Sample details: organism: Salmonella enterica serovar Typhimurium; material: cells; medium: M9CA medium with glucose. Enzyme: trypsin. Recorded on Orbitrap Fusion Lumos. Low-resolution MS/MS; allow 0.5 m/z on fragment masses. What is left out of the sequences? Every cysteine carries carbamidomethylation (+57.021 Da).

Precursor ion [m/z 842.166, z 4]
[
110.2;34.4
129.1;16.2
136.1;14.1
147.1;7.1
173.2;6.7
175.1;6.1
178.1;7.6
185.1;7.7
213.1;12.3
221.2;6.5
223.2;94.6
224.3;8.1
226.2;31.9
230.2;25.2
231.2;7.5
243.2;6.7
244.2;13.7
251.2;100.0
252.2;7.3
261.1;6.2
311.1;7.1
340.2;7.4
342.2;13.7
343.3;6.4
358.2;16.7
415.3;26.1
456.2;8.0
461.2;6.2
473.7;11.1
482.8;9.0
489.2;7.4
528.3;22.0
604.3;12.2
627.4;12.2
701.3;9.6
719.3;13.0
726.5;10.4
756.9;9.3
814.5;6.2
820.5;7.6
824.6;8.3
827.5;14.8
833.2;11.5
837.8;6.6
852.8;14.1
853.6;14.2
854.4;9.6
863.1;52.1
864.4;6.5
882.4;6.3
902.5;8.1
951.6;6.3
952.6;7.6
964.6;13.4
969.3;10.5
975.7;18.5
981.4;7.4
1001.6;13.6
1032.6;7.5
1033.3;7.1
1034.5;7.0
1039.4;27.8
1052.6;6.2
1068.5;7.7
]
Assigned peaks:
* 147.1 = y1 +K
* 261.1 = y3 +GG
* 358.2 = y4 +P
* 415.3 = y5 +G
* 528.3 = y6 +L
* 627.4 = y7 +V
* 726.5 = y8 +V
* 827.5 = y9 +T
* 964.6 = y10 +H
* 482.8 = y10 2+
* 756.9 = y15 2+
* 814.5 = y16 2+ +N[+0.9840]
* 863.1 = y17 2+ +P
* 975.7 = y19 2+ +PK
* 1032.6 = y20 2+ +N
* 1039.4 = y29 3+
* 251.2 = b2 +HL
* 854.4 = b7
* 969.3 = b8 +D
* 129.1 = y1-H2O
* 243.2 = y3-H2O
* 244.2 = y3-NH3
* 340.2 = y4-H2O
* 223.2 = a2
* 110.2 = Imm-H
* 136.1 = Imm-Y
Best match: HLPDEFDDYVANPKPN[+0.9840]GYQSIHTVVLGPGGK
Chance of being right: 0.95
Elemental formula: C152H225N39O48; Calculated monoisotopic mass: 3364.6364 Da; Intensity explained: 61%; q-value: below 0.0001; Observed mass: 3364.635 Da; Order not shown by the fragments: H1-L2, P3-D7, Y9-A11, P13-K14, G17-I21